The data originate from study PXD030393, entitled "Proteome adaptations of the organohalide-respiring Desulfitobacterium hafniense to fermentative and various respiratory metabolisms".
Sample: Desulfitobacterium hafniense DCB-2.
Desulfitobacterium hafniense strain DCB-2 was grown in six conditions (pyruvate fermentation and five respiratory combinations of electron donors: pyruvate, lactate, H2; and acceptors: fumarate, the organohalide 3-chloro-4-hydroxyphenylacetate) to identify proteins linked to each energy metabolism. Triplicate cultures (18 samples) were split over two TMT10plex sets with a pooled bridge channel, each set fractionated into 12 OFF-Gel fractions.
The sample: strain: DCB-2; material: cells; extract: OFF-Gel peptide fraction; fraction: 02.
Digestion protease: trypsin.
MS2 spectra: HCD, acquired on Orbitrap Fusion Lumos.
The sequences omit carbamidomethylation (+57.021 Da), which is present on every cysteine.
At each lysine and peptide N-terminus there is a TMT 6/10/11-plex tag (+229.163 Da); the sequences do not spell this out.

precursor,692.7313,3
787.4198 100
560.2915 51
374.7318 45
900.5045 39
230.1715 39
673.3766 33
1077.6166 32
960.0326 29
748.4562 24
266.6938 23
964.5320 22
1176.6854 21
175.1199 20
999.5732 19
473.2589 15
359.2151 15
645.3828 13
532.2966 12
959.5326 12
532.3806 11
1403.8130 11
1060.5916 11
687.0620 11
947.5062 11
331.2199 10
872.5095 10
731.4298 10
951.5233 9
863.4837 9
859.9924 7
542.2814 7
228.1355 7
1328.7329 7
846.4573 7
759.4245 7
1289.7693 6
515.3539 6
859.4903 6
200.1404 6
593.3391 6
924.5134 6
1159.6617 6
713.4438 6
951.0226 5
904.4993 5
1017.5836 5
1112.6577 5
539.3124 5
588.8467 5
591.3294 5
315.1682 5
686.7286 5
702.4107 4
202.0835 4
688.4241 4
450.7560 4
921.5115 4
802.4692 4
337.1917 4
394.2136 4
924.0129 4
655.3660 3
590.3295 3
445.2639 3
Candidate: ENSINIVLTDSEKR - 0.99
PTMs: only the fixed ones; Theoretical neutral mass: 2075.1628 Da; Explained intensity: 85%; Bonds covered: 12 of 13; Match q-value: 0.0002; From protein: Uncharacterized protein (Dhaf_0837, B8FX14); Position in protein: 42-55; Taxon: Desulfitobacterium hafniense; Observed mass: 2075.172 Da; Order not shown by the fragments: S11-E12
Matched peaks: 175.1199 y1 +R, 532.3806 y2 +K, 266.6938 y2++, 748.4562 y4 +SE, 374.7318 y4++, 863.4837 y5 +D, 964.5320 y6 +T, 1077.6166 y7 +L, 539.3124 y7++, 1176.6854 y8 +V, 588.8467 y8++, 1289.7693 y9 +I, 645.3828 y9++, 1403.8130 y10 +N, 702.4107 y10++, 802.4692 y12++ +SI, 859.4903 y13++ +N, 359.2151 b1 +E, 473.2589 b2 +N, 560.2915 b3 +S, 673.3766 b4 +I, 787.4198 b5 +N, 900.5045 b6 +I, 999.5732 b7 +V, 1112.6577 b8 +L, 1328.7329 b10 +TD, 515.3539 y2-NH3, 731.4298 y4-NH3, 846.4573 y5-NH3, 947.5062 y6-NH3, 1060.5916 y7-NH3, 1159.6617 y8-NH3, 542.2814 b3-H2O, 655.3660 b4-H2O, 445.2639 a2, 532.2966 a3, 759.4245 a5, 872.5095 a6, 686.7286 precursor-H2O+++, 687.0620 precursor-NH3+++, 200.1404 int(IN-CO), 202.0835 int(NS), 228.1355 int(IN), 315.1682 int(NSI), 230.1715 tag ion, 859.9924 y13++ isotope